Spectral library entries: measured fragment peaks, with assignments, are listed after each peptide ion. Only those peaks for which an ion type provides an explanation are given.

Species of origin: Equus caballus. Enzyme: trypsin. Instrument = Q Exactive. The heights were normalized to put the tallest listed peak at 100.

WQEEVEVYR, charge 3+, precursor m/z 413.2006
<peaks>
101.07 | 5 imm. Q;
102.06 | 73 imm. E;
112.09 | 8 imm. R-17;
136.08 | 88 imm. Y;
158.09 | 25 y1-17;
159.09 | 96 imm. W;
175.12 | 100 y1;
201.12 | 17 int(EV-28);
211.11 | 4 int(EV-18);
229.12 | 10 int(EV);
235.14 | 12 int(VY-28);
240.10 | 5 int(QE-18);
241.08 | 11 int(EE-18);
258.11 | 11 int(QE);
259.09 | 8 int(EE);
263.14 | 5 int(VY);
287.15 | 5 a2;
298.12 | 40 b2-17;
315.14 | 47 b2;
321.16 | 42 y2-17;
338.18 | 81 y2;
369.14 | 7 int(QEE-18);
387.15 | 12 int(QEE);
420.22 | 4 y3-17;
427.16 | 11 b3-17;
437.25 | 79 y3;
444.19 | 23 b3;
548.28 | 40 y4-18;
556.20 | 6 b4-17;
566.29 | 58 y4;
573.23 | 13 b4
</peaks>
Match confidence: 99%

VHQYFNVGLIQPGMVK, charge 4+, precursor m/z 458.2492
<peaks>
101.07 | 27 imm. Q;
110.07 | 30 imm. H;
120.08 | 100 imm. F;
129.10 | 80 y1-18;
130.09 | 22 y1-17;
136.08 | 48 imm. Y;
147.11 | 36 y1;
237.13 | 27 b2;
246.18 | 15 y2;
266.15 | 8 y5(2+);
284.20 | 11 int(GLI);
286.12 | 31 int(PGM);
365.19 | 24 b3;
385.19 | 11 int(PGMV);
434.24 | 13 y4;
528.26 | 17 b4;
531.30 | 38 y5;
642.33 | 15 y6-17;
789.37 | 16 b6;
945.46 | 10 b8
</peaks>
Match confidence: 99%

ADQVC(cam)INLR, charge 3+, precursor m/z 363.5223
<peaks>
101.07 | 72 imm. Q;
112.09 | 14 imm. R-17;
133.04 | 70 imm. C(cam);
158.09 | 21 y1-17;
159.08 | 16 a2;
175.12 | 97 y1;
187.07 | 29 b2;
271.18 | 11 y2-17;
288.20 | 41 y2;
315.13 | 80 b3;
385.22 | 23 y3-17;
402.25 | 100 y3;
414.20 | 24 b4;
515.33 | 48 y4;
675.36 | 21 y5
</peaks>
Match confidence: 99%